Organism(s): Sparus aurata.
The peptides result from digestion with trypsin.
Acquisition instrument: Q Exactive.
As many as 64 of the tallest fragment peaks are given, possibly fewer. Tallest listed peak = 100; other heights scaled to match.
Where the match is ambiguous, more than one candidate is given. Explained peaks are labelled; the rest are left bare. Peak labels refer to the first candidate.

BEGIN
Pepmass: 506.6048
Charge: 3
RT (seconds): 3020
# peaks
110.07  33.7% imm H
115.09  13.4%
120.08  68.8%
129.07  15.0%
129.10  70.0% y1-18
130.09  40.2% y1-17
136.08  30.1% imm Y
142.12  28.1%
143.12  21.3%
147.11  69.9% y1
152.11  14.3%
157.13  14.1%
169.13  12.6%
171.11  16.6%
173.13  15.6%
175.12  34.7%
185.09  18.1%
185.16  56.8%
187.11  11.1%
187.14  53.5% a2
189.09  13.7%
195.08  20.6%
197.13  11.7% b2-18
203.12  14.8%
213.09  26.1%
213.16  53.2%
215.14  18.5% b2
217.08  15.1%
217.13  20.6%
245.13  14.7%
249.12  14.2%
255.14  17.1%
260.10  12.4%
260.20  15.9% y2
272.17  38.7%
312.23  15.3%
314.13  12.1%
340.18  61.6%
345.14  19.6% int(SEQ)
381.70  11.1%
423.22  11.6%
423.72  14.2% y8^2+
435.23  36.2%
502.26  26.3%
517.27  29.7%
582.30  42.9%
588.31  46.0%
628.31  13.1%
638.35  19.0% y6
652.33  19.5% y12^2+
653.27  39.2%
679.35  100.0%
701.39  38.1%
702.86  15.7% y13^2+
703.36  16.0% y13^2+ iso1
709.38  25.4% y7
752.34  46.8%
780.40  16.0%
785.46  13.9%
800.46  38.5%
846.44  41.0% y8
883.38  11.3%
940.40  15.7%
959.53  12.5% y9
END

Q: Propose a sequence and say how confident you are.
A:
1. LTSEQIHAGYSALK: almost certain

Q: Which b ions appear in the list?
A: b2.